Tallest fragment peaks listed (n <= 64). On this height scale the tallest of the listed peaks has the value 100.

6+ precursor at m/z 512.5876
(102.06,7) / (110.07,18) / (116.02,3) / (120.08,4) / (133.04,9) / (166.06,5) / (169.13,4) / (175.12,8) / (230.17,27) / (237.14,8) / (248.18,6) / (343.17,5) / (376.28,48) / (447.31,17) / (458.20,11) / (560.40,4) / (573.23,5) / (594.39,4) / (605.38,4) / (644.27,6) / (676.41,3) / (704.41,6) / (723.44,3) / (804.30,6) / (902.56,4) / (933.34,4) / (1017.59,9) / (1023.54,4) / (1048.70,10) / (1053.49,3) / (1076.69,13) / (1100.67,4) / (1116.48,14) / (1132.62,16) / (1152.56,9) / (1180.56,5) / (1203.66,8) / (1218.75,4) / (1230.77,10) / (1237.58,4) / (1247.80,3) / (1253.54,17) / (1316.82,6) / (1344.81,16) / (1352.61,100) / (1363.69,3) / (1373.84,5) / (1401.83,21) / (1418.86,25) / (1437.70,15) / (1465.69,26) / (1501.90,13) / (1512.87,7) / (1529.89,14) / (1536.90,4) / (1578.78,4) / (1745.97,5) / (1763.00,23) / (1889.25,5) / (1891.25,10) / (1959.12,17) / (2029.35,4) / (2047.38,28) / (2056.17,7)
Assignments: 102.06 is imm(E), 110.07 is imm(H), 133.04 is imm(C(cam)), 230.17 is cleaved tag, 237.14 is b2, 343.17 is DRA internal, 376.28 is y1, 447.31 is y2, 458.20 is ADDR internal, 560.40 is y3, 594.39 is b3, 723.44 is b4, 902.56 is y6, 1017.59 is y7, 1132.62 is y8, 1152.56 is a7, 1180.56 is b7, 1203.66 is y9, 1237.58 is b8, 1352.61 is b9, 1363.69 is y10, 1437.70 is a10, 1465.69 is b10, 1578.78 is b11
Proposed peptide: VHK[TMT6plex]EC[Carbamidomethyl]C[Carbamidomethyl]HGDLLEC[Carbamidomethyl]ADDRADLAK[TMT6plex], probability 0.99
Modifications: a TMT 6/10/11-plex tag on K3, carbamidomethylation on C5, carbamidomethylation on C6, carbamidomethylation on C13 and a TMT 6/10/11-plex tag on K22; Theoretical neutral mass: 3069.4836 Da; Precursor mass error: -0.5 ppm; Intensity explained: 51%; Backbone bonds with an ion: 16 of 21; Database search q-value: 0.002; Observed mass: 3069.482 Da; Order not fixed by the main ion series: V1-H2, C5-H7, R17-D19

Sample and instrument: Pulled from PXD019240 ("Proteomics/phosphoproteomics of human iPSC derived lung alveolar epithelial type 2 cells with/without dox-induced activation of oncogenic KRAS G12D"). Species: Homo sapiens. Conditions of this sample: strain: iPSC line with NKX2-1 GFP and SFTPC tdTomato reporters; material: iPSC-derived alveolar epithelial type 2 cells; genotype: doxycycline-inducible KRAS G12D in AAVS1; extract: whole proteome; tmt mix: doxycycline vs vehicle. Protease used: trypsin. Analysis was carried out on Q Exactive HF-X. Fragment peaks have been charge-reduced to 1+ wherever their charge could be determined.